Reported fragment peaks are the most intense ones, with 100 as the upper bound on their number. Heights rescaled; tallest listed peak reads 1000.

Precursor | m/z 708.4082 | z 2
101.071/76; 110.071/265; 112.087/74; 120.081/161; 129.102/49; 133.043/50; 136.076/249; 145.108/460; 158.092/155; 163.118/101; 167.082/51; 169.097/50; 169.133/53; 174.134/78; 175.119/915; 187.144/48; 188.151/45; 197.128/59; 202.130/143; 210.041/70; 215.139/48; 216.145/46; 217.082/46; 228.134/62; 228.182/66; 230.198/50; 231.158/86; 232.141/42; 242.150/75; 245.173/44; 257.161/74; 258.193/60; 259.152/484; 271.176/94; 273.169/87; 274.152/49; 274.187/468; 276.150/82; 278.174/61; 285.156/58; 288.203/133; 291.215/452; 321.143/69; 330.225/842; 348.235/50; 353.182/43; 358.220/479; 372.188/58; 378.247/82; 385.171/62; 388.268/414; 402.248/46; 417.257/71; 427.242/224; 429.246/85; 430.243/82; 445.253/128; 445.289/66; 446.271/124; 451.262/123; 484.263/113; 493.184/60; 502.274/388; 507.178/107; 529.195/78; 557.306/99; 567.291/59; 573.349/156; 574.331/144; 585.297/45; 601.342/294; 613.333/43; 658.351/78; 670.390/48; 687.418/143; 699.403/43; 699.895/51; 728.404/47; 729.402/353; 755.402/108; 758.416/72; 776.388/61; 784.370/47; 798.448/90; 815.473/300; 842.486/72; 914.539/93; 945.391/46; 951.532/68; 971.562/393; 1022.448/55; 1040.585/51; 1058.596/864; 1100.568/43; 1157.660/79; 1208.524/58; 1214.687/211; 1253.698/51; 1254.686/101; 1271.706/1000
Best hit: (+144.10)-GGVSGVQLQGTLR
Confidence in the match: 0.99
Modifications: an iTRAQ 4-plex tag on the N-terminus | Calculated monoisotopic mass: 1414.8014 Da | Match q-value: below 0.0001 | Organism: Mus musculus | Neutral mass: 1414.802 Da | Residues whose order the peaks leave open: G10-T11
Fragment annotation:
- 175.12: y1+
- 1058.60: y10+
- 330.23: a3+
- 259.15: b2+
- 358.22: b3+
- 145.11: tag ion
- 971.56: y9+
- 502.27: b5+
- 729.40: b7+
- 815.47: y7+
- 601.34: b6+
- 427.24: b4-H2O+
- 1214.69: y12+
- 573.35: a6+
- 158.09: y1-NH3+
- 574.33: y5+
- 202.13: b1+
- 687.42: y6+
- 288.20: y2+
- 445.25: b4+
- 446.27: y4+
- 484.26: b5-H2O+
- 557.31: y5-NH3+
- 271.18: y2-NH3+
- 914.54: y8+
- 798.45: y7-NH3+
- 231.16: a2+
- 429.25: y4-NH3+
- 1157.66: y11+
- 174.13: a1+
- 101.07: immonium Q
- 242.15: internal-QL
- 112.09: immonium R-NH3
- 842.49: b8+
- 417.26: a4+
- 228.13: internal-VQ
- 197.13: internal-TL-H2O
- 285.16: internal-GVQ
- 372.19: internal-SGVQ
- 1040.59: y10-H2O+
- 699.90: p-NH3++
- 215.14: internal-TL
- 187.14: internal-TL-CO
- 670.39: y6-NH3+
- 699.40: p-H2O++

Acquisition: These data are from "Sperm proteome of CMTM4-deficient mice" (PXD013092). The sample was obtained from Mus musculus. The sample: material: sperm; itraq mix: Cmtm4 knockout and wild type. Digestion protease: trypsin. The experiment used Q Exactive as its mass spectrometer.